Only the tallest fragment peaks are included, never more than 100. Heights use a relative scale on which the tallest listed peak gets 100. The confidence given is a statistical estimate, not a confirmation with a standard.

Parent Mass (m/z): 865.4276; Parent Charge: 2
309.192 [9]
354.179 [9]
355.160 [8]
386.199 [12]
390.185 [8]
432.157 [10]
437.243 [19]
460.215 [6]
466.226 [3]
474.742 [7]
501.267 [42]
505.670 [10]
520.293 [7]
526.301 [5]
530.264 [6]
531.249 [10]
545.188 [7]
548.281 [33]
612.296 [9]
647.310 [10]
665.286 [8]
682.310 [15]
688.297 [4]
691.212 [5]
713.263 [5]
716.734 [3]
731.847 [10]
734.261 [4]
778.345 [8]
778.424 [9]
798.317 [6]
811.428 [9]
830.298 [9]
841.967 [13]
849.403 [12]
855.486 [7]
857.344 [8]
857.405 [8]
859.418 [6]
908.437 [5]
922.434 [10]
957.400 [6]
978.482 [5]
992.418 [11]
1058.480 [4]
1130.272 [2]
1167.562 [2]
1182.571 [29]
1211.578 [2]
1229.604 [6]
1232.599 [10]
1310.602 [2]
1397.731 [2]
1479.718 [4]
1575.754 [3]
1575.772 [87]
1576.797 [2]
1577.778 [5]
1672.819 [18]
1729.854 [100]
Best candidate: GPPPAQPEQQAQPQEK
Assignment confidence: 0.90
Molecular formula: C74H116N22O26
Precursor mass error: -1.4 ppm
Intensity explained: 55%
Cleavages seen: 4 of 15
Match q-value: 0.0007
Source protein: Coiled coil domain containing 200 (Ccdc200, A0A1B0GSX1)
Location: 68-83
Organism: Mus musculus
Observed mass: 1728.841 Da
Fragment matches:
501.27,y4
1182.57,y10
1575.77,y14
1672.82,y15
548.28,b6
386.20,y3-H2O
612.30,y5-NH3
647.31,y11-NH3(2+)
531.25,b6-NH3
1211.58,b12-H2O
1729.85,prec
354.18,int(QPQ)
355.16,int(QPE)
682.31,int(PEQQAQ)

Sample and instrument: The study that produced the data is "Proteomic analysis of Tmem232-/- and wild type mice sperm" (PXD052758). Organism(s): Mus musculus. Sample details: material: sperm from caudal epididymis; time: 8 weeks old; multiplexed genotypes: Tmem232 knockout and wild type. Digestion: trypsin. Instrument used: timsTOF Pro. The software merged each recognised isotope cluster into one peak at charge 1.